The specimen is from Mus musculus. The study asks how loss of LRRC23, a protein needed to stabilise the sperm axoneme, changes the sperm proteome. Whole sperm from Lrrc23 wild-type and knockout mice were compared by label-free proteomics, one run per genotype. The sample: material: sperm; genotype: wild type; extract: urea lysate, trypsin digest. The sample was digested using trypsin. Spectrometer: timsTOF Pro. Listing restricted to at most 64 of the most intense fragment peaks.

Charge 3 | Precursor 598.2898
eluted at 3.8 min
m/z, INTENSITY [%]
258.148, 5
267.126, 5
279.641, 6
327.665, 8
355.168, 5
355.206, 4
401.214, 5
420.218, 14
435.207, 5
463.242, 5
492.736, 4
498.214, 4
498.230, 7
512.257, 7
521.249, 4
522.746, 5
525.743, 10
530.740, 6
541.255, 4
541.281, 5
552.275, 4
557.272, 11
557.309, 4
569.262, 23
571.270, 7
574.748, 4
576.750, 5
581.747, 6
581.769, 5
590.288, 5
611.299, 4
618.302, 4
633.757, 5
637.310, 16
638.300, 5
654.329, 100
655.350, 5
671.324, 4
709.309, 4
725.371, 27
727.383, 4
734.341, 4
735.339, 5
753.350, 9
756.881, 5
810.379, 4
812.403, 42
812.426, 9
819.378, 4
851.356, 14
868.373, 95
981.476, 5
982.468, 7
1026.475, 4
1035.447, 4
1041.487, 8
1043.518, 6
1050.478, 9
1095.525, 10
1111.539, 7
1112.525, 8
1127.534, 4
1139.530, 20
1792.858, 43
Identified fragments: 420.218 is y4, 557.272 is y5 +H, 654.329 is y6 +P, 327.665 is y6^2+, 725.371 is y7 +A, 812.403 is y8 +S, 463.242 is y9^2+ +L, 1127.534 is y11 +SD, 498.230 is b4, 569.262 is b5 +A, 753.350 is b7 +PS, 868.373 is b8 +D, 981.476 is b9 +L, 1139.530 is b11 +SA, 637.310 is y6-17, 810.379 is y16-17^2+, 735.339 is b7-18, 851.356 is b8-17, 1050.478 is b10-18, 525.743 is b10-18^2+, 355.206 is a3, 1111.539 is a11, 1792.858 is prec, 571.270 is int. PSDLSA
Suggested sequence: RPEDAPSDLSAPHSSAR (99%)
Modified residues: none | Calculated monoisotopic mass: 1791.8500 Da | Mass error: -1.3 ppm | Bond coverage: 10 of 16 | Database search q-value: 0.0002 | From protein: Serine/threonine-protein phosphatase 4 regulatory subunit 1 (Ppp4r1, Q8K2V1) | Protein positions: 362-378 | Protein's organism: Mus musculus | Neutral mass: 1791.848 Da